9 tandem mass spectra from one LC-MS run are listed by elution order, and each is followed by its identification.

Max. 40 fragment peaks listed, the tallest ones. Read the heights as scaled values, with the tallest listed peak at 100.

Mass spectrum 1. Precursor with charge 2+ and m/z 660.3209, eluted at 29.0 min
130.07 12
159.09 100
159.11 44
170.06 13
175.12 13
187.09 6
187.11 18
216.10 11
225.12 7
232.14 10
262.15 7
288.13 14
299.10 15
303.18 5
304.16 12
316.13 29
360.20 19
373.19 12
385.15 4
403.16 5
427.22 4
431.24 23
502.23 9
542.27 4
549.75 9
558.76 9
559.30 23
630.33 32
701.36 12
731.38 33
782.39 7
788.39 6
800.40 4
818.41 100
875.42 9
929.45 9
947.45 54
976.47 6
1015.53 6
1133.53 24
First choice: SVWESTAQAGAGR
Probability: 99%
Competing matches: none
PTMs: none
Neutral mass: 1318.627 Da
What each peak is:
130.07 12 ?
159.09 100 imm. W
159.11 44 a2
170.06 13 ?
175.12 13 y1
187.09 6 ?
187.11 18 b2
216.10 11 ?
225.12 7 ?
232.14 10 y2
262.15 7 ?
288.13 14 internal WE-CO
299.10 15 ?
303.18 5 y3
304.16 12 ?
316.13 29 internal WE
360.20 19 y4
373.19 12 b3
385.15 4 ?
403.16 5 internal WES
427.22 4 ?
431.24 23 y5
502.23 9 b4
542.27 4 y6-NH3
549.75 9 ?
558.76 9 y11-NH3²⁺
559.30 23 y6
630.33 32 y7
701.36 12 ?
731.38 33 y8
782.39 7 ?
788.39 6 ?
800.40 4 y9-H2O
818.41 100 y9
875.42 9 ?
929.45 9 y10-H2O
947.45 54 y10
976.47 6 ?
1015.53 6 ?
1133.53 24 y11

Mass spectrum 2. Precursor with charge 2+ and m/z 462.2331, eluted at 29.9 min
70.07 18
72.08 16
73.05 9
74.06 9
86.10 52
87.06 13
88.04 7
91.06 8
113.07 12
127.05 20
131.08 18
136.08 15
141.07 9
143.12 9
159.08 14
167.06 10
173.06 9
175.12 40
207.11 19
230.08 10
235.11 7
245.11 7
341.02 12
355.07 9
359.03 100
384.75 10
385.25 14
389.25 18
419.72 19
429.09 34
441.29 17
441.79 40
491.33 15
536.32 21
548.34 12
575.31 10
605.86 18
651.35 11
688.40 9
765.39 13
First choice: GTNDFTIR
Probability: 99%
Competing matches: none
PTMs: none
Neutral mass: 922.452 Da
What each peak is:
70.07 18 ?
72.08 16 ?
73.05 9 ?
74.06 9 imm. T
86.10 52 imm. L/I
87.06 13 imm. N
88.04 7 imm. D
91.06 8 ?
113.07 12 ?
127.05 20 ?
131.08 18 a2
136.08 15 ?
141.07 9 b2-H2O
143.12 9 ?
159.08 14 b2
167.06 10 ?
173.06 9 ?
175.12 40 y1
207.11 19 ?
230.08 10 ?
235.11 7 ?
245.11 7 ?
341.02 12 ?
355.07 9 ?
359.03 100 ?
384.75 10 ?
385.25 14 ?
389.25 18 y3
419.72 19 ?
429.09 34 ?
441.29 17 ?
441.79 40 ?
491.33 15 ?
536.32 21 y4
548.34 12 ?
575.31 10 ?
605.86 18 ?
651.35 11 y5
688.40 9 ?
765.39 13 y6

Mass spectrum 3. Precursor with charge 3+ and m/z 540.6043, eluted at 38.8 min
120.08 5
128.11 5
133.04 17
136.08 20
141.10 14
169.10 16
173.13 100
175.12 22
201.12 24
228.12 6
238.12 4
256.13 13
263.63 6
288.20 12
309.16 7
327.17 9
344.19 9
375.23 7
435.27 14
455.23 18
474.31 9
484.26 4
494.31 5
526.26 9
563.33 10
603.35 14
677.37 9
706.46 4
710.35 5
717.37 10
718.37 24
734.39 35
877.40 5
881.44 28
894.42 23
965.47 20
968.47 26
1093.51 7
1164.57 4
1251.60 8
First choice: SIPASAQAC(cam)GNQFLR
Probability: 99%
Competing matches: none
PTMs: carbamidomethylation on C9
Neutral mass: 1618.791 Da
What each peak is:
120.08 5 imm. F
128.11 5 ?
133.04 17 imm. C(cam)
136.08 20 ?
141.10 14 internal PA-CO
169.10 16 internal PA
173.13 100 a2
175.12 22 y1
201.12 24 b2
228.12 6 ?
238.12 4 internal PAS-H2O
256.13 13 internal PAS
263.63 6 ?
288.20 12 y2
309.16 7 ?
327.17 9 internal PASA
344.19 9 ?
375.23 7 ?
435.27 14 y3
455.23 18 internal PASAQ
474.31 9 ?
484.26 4 ?
494.31 5 ?
526.26 9 internal PASAQA
563.33 10 y4
603.35 14 ?
677.37 9 y5
706.46 4 ?
710.35 5 y13²⁺
717.37 10 y6-NH3
718.37 24 ?
734.39 35 y6
877.40 5 y7-NH3
881.44 28 ?
894.42 23 y7
965.47 20 y8
968.47 26 ?
1093.51 7 y9
1164.57 4 y10
1251.60 8 y11
Likely co-fragmented peptide: LSYDEVISR/2 at m/z 541.28, with 375.23: y3, 474.31: y4, 603.35: y5, 718.37: y6, 881.44: y7, 968.47: y8

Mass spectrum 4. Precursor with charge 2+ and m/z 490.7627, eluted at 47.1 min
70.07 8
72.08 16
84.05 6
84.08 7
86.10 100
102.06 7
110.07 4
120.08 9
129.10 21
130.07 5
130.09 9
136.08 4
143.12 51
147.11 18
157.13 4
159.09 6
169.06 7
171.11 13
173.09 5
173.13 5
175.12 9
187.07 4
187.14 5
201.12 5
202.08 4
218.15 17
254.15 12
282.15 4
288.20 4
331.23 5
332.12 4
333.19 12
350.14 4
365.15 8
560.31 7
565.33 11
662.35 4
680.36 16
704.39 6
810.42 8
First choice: EGIDSFLAK selected as M+1
Probability: 90%
Competing matches: none
PTMs: none
Neutral mass: 979.511 Da (M+1 peak)
What each peak is:
70.07 8 ?
72.08 16 ?
84.05 6 imm. E-H2O
84.08 7 imm. K-NH3
86.10 100 imm. L/I
102.06 7 a1
110.07 4 ?
120.08 9 imm. F
129.10 21 y1-H2O
130.07 5 ?
130.09 9 y1-NH3
136.08 4 ?
143.12 51 internal GI-CO
147.11 18 y1
157.13 4 ?
159.09 6 ?
169.06 7 b2-H2O
171.11 13 internal GI
173.09 5 ?
173.13 5 ?
175.12 9 ?
187.07 4 b2
187.14 5 ?
201.12 5 y2-NH3
202.08 4 ?
218.15 17 y2
254.15 12 ?
282.15 4 b3-H2O
288.20 4 ?
331.23 5 y3
332.12 4 internal DSF-H2O
333.19 12 ?
350.14 4 internal DSF
365.15 8 ?
560.31 7 ?
565.33 11 y5
662.35 4 y6-H2O
680.36 16 y6
704.39 6 ?
810.42 8 ?

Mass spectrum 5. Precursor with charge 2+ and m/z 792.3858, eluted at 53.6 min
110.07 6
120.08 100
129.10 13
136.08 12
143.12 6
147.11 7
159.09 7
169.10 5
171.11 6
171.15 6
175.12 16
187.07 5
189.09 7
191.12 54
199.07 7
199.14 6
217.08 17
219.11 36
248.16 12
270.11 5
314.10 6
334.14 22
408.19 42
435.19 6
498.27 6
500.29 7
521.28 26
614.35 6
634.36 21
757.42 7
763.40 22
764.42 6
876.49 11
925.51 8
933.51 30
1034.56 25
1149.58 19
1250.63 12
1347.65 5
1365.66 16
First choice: FADTDTGLELLC(cam)TK
Probability: 99%
Competing matches: none
PTMs: carbamidomethylation on C12
Neutral mass: 1582.757 Da
What each peak is:
110.07 6 ?
120.08 100 imm. F
129.10 13 y1-H2O
136.08 12 ?
143.12 6 internal GL-CO
147.11 7 y1
159.09 7 ?
169.10 5 ?
171.11 6 internal GL
171.15 6 ?
175.12 16 ?
187.07 5 internal AD
189.09 7 internal DT-CO
191.12 54 a2
199.07 7 internal DT-H2O
199.14 6 ?
217.08 17 internal DT
219.11 36 b2
248.16 12 y2
270.11 5 ?
314.10 6 ?
334.14 22 b3
408.19 42 y3
435.19 6 b4
498.27 6 ?
500.29 7 ?
521.28 26 y4
614.35 6 ?
634.36 21 y5
757.42 7 ?
763.40 22 y6
764.42 6 ?
876.49 11 y7
925.51 8 ?
933.51 30 y8
1034.56 25 y9
1149.58 19 y10
1250.63 12 y11
1347.65 5 y12-H2O
1365.66 16 y12

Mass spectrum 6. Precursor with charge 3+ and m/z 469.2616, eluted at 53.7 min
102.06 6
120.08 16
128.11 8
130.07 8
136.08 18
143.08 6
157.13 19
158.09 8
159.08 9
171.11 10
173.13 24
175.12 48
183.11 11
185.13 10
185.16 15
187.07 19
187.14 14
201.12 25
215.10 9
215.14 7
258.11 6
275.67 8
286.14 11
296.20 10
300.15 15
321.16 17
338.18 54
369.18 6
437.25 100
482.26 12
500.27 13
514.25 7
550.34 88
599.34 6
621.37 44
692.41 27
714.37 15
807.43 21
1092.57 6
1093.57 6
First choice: VTLGEVDAALVYR
Probability: 99%
Competing matches: none
PTMs: none
Neutral mass: 1404.763 Da
What each peak is:
102.06 6 imm. E
120.08 16 ?
128.11 8 ?
130.07 8 ?
136.08 18 imm. Y
143.08 6 internal AA
157.13 19 internal AL-CO
158.09 8 y1-NH3
159.08 9 internal GE-CO
171.11 10 internal LG
173.13 24 a2
175.12 48 y1
183.11 11 b2-H2O
185.13 10 internal AL
185.16 15 ?
187.07 19 internal GE
187.14 14 internal TL-CO
201.12 25 b2
215.10 9 internal VD
215.14 7 internal TL
258.11 6 internal DAA
275.67 8 y4²⁺
286.14 11 internal GEV
296.20 10 b3-H2O
300.15 15 internal LGE
321.16 17 y2-NH3
338.18 54 y2
369.18 6 ?
437.25 100 y3
482.26 12 b5-H2O
500.27 13 b5
514.25 7 ?
550.34 88 y4
599.34 6 b6
621.37 44 y5
692.41 27 y6
714.37 15 b7
807.43 21 y7
1092.57 6 y10
1093.57 6 y10 isotope

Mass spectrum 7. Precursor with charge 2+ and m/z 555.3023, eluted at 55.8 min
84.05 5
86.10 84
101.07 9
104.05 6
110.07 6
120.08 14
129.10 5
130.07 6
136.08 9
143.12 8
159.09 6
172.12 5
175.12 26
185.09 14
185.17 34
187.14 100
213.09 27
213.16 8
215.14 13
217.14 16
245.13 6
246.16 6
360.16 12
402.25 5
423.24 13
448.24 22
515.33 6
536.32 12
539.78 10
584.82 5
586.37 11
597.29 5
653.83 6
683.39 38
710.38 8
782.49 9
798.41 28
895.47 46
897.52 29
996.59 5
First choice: TIPDFLFTR
Probability: 99%
Competing matches: none
PTMs: none
Neutral mass: 1108.590 Da
What each peak is:
84.05 5 ?
86.10 84 imm. L/I
101.07 9 ?
104.05 6 ?
110.07 6 ?
120.08 14 imm. F
129.10 5 ?
130.07 6 ?
136.08 9 ?
143.12 8 ?
159.09 6 ?
172.12 5 ?
175.12 26 y1
185.09 14 internal PD-CO
185.17 34 ?
187.14 100 a2
213.09 27 internal PD
213.16 8 ?
215.14 13 b2
217.14 16 ?
245.13 6 ?
246.16 6 ?
360.16 12 internal PDF
402.25 5 ?
423.24 13 y3
448.24 22 y7²⁺
515.33 6 ?
536.32 12 y4
539.78 10 ?
584.82 5 ?
586.37 11 ?
597.29 5 ?
653.83 6 ?
683.39 38 y5
710.38 8 ?
782.49 9 ?
798.41 28 y6
895.47 46 y7
897.52 29 ?
996.59 5 ?

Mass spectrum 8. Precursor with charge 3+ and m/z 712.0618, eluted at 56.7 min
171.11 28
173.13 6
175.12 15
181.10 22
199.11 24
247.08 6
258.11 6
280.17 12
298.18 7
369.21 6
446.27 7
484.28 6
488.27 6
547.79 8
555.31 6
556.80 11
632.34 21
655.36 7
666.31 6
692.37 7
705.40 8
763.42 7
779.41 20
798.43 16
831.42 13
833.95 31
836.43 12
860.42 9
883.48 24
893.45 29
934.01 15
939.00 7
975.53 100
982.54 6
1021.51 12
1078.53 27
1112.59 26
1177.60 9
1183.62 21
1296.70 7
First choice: GLPTVAADLLAHPVLTENFR
Probability: 99%
Competing matches: none
PTMs: none
Neutral mass: 2133.164 Da
What each peak is:
171.11 28 b2
173.13 6 ?
175.12 15 y1
181.10 22 internal PT-H2O
199.11 24 internal PT
247.08 6 ?
258.11 6 internal AAD
280.17 12 internal PTV-H2O
298.18 7 internal PTV
369.21 6 b4
446.27 7 ?
484.28 6 ?
488.27 6 y8²⁺
547.79 8 y9-H2O²⁺
555.31 6 ?
556.80 11 y9²⁺
632.34 21 ?
655.36 7 y18³⁺
666.31 6 ?
692.37 7 ?
705.40 8 y12²⁺
763.42 7 ?
779.41 20 y6
798.43 16 y14²⁺
831.42 13 ?
833.95 31 y15²⁺
836.43 12 ?
860.42 9 ?
883.48 24 y16²⁺
893.45 29 ?
934.01 15 y17²⁺
939.00 7 ?
975.53 100 y8
982.54 6 y18²⁺
1021.51 12 ?
1078.53 27 ?
1112.59 26 y9
1177.60 9 ?
1183.62 21 y10
1296.70 7 y11

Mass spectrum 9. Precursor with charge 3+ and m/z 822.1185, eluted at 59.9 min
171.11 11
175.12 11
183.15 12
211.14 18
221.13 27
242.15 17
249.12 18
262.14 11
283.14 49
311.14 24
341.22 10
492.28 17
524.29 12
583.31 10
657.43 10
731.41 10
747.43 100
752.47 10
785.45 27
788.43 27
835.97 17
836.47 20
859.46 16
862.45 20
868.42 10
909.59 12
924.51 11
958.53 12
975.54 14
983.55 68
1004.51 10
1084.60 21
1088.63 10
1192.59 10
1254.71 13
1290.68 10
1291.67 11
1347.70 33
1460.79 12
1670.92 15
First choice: QLGVAAVIPADATAEVVAGAVVEASR
Probability: 90%
Competing matches: none
PTMs: none
Neutral mass: 2463.334 Da
What each peak is:
171.11 11 ?
175.12 11 y1
183.15 12 ?
211.14 18 ?
221.13 27 ?
242.15 17 b2
249.12 18 ?
262.14 11 ?
283.14 49 ?
311.14 24 ?
341.22 10 ?
492.28 17 ?
524.29 12 ?
583.31 10 ?
657.43 10 ?
731.41 10 y7
747.43 100 ?
752.47 10 b8
785.45 27 ?
788.43 27 y8
835.97 17 ?
836.47 20 ?
859.46 16 y9
862.45 20 ?
868.42 10 ?
909.59 12 ?
924.51 11 ?
958.53 12 y10
975.54 14 ?
983.55 68 ?
1004.51 10 ?
1084.60 21 ?
1088.63 10 ?
1192.59 10 ?
1254.71 13 ?
1290.68 10 ?
1291.67 11 ?
1347.70 33 ?
1460.79 12 ?
1670.92 15 ?
Likely co-fragmented peptide: YFAGLVAAPLLGSDLLDPAGHLRP/3 at m/z 821.78, with 311.14: b2, 747.43: y7, 862.45: y8, 975.54: y9, 1088.63: y10, 1290.68: y12, 1347.70: y13, 1460.79: y14, 1670.92: y16

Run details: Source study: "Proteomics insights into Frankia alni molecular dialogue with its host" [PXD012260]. The sample was prepared from Frankia alni ACN14a. Proteomic profiling of the nitrogen-fixing actinobacterium Frankia alni ACN14a to define proteins involved in its molecular dialogue with its actinorhizal plant host. Recorded for this sample: strain: ACN14a. The sample was digested using trypsin. Acquisition instrument: Q Exactive.